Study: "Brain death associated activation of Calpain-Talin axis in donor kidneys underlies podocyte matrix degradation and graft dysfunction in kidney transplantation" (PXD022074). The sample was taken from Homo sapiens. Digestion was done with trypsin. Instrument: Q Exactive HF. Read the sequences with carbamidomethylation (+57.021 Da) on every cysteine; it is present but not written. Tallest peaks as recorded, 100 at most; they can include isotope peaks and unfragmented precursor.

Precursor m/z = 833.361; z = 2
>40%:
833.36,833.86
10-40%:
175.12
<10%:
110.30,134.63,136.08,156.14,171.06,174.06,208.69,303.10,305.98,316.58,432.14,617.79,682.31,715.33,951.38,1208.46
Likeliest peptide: [+42.0106]-MEEYAREPCPWR, confident
Modifications: acetylation on the N-terminus
Chemical formula: C72H104N20O22S2
Theoretical neutral mass: 1664.7075 Da
Matched intensity: 89%
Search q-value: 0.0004
Observed mass: 1664.707 Da
Residues whose order the peaks leave open: Y4-E7, P8-C9, P10-W11
Fragment matches: 136.08 -> Imm-Y; 174.06 -> b1; 175.12 -> y1; 303.10 -> b2; 432.14 -> b3; 617.79 -> y9 2+; 682.31 -> y10 2+; 715.33 -> y5; 833.36 -> precursor 2+; 833.86 -> precursor 2+ iso1; 951.38 -> b7; 1208.46 -> b9